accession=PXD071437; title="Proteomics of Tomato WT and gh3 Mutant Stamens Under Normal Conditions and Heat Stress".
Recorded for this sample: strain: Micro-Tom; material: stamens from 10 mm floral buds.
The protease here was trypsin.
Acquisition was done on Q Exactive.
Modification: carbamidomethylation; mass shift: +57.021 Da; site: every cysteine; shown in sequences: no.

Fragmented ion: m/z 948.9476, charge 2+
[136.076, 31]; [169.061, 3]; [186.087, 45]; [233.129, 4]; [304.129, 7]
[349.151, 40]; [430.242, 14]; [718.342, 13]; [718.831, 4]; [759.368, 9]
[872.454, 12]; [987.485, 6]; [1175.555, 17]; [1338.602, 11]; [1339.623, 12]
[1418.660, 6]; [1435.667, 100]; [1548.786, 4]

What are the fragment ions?
y4 (430.242); y7 +NSQ (759.368); y8 +L (872.454); y9 +D (987.485); y11 +GM (1175.555); y12 +Y (1338.602); y13 +P (1435.667); y13++ (718.342); b2 +AN (186.087); b3 +Y (349.151); b12 (1339.623); y13-NH3 (1418.660); b2-NH3 (169.061); imm(Y) (136.076)

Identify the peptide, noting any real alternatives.
ANYLPYGMDLNSQPTGR
Estimated confidence: 99%

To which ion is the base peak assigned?
Ion: y13. m/z: 1435.667. Corresponds to the last 13 residues (PYGMDLNSQPTGR), charge 1+.

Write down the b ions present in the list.
b2, b3 and b12.

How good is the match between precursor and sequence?
Expected m/z 948.9491; deviation -1.6 ppm.